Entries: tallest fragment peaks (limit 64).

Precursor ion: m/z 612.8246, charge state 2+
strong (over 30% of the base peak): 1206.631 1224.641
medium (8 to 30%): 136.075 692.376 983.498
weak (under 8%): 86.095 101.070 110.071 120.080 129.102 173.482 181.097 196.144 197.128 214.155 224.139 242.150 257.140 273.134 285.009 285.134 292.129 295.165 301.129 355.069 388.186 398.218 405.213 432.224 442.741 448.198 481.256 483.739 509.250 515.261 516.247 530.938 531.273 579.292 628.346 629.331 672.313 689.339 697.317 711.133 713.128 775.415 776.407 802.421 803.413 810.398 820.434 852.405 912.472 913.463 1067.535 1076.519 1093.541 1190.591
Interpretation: QLYQLFHYL (99%)
Monoisotopic mass: 1223.6339 Da
Mass error: +0.6 ppm
Backbone bonds with an ion: 7 of 8
Species: Homo sapiens
Stretches of unproven order: Q1-L2
What each peak is: 1224.641 is precursor, 136.075 is imm Y, 983.498 is y7, 692.376 is y5, 110.071 is imm H, 912.472 is b7-H2O, 579.292 is y4, 432.224 is y3, 214.155 is a2, 803.413 is y6-NH3, 405.213 is b3, 775.415 is b6-H2O, 820.434 is y6, 515.261 is b4-H2O, 295.165 is y2, 242.150 is b2, 629.331 is b5-NH3, 1093.541 is b8, 86.095 is imm L/I, 398.218 is int LFH, 516.247 is b4-NH3, 120.080 is imm F, 224.139 is b2-H2O, 628.346 is b5-H2O, 388.186 is b3-NH3, 1076.519 is b8-NH3, 483.739 is y7-NH3²⁺, 101.070 is a1, 448.198 is int FHY, 913.463 is b7-NH3

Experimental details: This sample is of Homo sapiens origin. Recorded for this sample: run type: fraction series; strain: SK-N-MC expressing HLA-A*02:01; material: cells; health: Ewing sarcoma; treatment: untreated; extract: HLA class I peptides (bb7.2 immunoprecipitation); fraction: 5. Undigested sample; no protease applied. For these measurements the instrument was Orbitrap Fusion.